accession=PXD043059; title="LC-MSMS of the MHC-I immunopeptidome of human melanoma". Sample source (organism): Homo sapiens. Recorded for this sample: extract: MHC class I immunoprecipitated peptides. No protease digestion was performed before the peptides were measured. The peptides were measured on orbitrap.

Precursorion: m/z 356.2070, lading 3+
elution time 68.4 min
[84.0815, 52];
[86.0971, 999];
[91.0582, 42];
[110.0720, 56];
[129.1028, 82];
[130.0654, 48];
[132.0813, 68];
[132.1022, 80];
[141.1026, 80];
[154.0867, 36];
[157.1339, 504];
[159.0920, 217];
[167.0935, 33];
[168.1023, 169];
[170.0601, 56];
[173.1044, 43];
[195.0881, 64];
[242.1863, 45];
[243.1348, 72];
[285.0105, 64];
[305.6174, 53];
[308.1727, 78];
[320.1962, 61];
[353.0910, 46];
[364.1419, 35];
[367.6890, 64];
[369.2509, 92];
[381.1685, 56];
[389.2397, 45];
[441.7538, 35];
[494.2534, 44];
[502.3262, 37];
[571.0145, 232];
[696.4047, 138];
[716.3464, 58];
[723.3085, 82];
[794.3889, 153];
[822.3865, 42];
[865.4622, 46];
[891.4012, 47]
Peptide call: ALWGHLKEL
How sure: almost certain
Theoretical neutral mass: 1065.5971 Da
Error: +1.9 ppm
Explained intensity: 63%
Bonds covered: 6 of 8
Source protein: Nuclear pore complex protein Nup98-Nup96 (NUP98, P52948)
Organism: Homo sapiens
Stretches of unproven order: A1-L2, K7-E8
Peak annotations: imm. L/I at 86.0971; a2 at 157.1339; imm. W at 159.0920; y6 at 696.4047; y1 at 132.1022; int(GHL) at 308.1727; y2-H2O at 243.1348; int(GH) at 195.0881; y5++ at 320.1962; imm. H at 110.0720; int(WGH) at 381.1685; imm. K-NH3 at 84.0815; y7-NH3 at 865.4622; int(LK) at 242.1863; y3 at 389.2397; int(LWGH) at 494.2534; y4 at 502.3262; y7++ at 441.7538; int(GH-CO) at 167.0935